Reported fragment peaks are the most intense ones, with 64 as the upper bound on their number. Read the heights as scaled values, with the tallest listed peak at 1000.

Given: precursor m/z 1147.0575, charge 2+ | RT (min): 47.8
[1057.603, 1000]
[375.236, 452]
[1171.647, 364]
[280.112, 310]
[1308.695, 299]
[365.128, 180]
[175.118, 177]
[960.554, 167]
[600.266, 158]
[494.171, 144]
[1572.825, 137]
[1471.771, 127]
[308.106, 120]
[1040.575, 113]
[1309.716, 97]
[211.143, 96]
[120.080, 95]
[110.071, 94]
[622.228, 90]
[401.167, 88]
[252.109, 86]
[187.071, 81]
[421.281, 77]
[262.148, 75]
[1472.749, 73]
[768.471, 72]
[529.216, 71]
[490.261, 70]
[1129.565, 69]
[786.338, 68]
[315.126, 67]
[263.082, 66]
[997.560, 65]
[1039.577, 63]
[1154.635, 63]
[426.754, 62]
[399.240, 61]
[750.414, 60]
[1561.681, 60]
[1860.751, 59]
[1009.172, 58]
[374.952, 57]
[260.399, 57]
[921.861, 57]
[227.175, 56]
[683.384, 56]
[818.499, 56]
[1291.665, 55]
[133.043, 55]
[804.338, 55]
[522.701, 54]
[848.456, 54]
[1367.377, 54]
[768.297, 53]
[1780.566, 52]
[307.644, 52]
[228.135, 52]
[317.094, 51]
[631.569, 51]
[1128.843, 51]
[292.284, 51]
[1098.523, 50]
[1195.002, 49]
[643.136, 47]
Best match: C[Carbamidomethyl]FGEQVTYHNPPLLFDLSR
Match probability: 0.99
Alternative assignments: nothing close
Formula: C104H153N27O30S
Precursor error: +0.3 ppm
Matched intensity: 67%
Precursor neutral mass: 2292.100 Da
Residues whose order the peaks leave open: C1-F2, P12-L13, L14-F15
Peak labels:
175.118: y1
262.148: y2
375.236: y3
490.261: y4
750.414: y6
960.554: y8
1057.603: y9
1171.647: y10
1308.695: y11
1471.771: y12
1572.825: y13
308.106: b2
365.128: b3
494.171: b4
622.228: b5
1040.575: y9-NH3
1291.665: y11-NH3
804.338: b7-H2O
133.043: a1
280.112: a2
187.071: internal GE
211.143: internal PL
227.175: internal LL
228.135: internal QV
252.109: internal HN
421.281: internal PPLL
110.071: H immonium
120.080: F immonium

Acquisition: Sample conditions: run type: standard. Fragmented by HCD. These are synthetic peptides, not a digest.